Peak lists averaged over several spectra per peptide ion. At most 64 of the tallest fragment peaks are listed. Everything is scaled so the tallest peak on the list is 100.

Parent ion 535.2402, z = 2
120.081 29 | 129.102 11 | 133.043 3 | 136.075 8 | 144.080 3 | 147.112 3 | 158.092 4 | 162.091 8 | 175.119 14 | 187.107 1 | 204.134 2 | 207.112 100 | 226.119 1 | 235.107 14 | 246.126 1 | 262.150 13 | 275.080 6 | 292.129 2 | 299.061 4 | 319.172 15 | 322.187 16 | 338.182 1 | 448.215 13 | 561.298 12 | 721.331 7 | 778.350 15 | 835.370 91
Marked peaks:
175.119,y1 +R
262.150,y2 +S
319.172,y3 +G
448.215,y4 +E
561.298,y5 +L
721.331,y6 +C[Carbamidomethyl]
778.350,y7 +G
835.370,y8 +G
235.107,b2 +SF
292.129,b3 +G
158.092,y1-NH3
207.112,a2
275.080,internal GGC[Carbamidomethyl]
120.081,imm F
133.043,imm C(cam)
Peptide candidates:
1. SFGGC[Carbamidomethyl]LEGSR, probability 99%
Mods: carbamidomethylation on C5 | Molecular formula: C43H68N14O16S | Calculated monoisotopic mass: 1068.4658 Da | Explained intensity: 85% | Bond coverage: 8 of 9 | Protein: Keratin, type II cytoskeletal 78 (KRT78, Q8N1N4)

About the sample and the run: The material is from Homo sapiens. Dissociation method: HCD.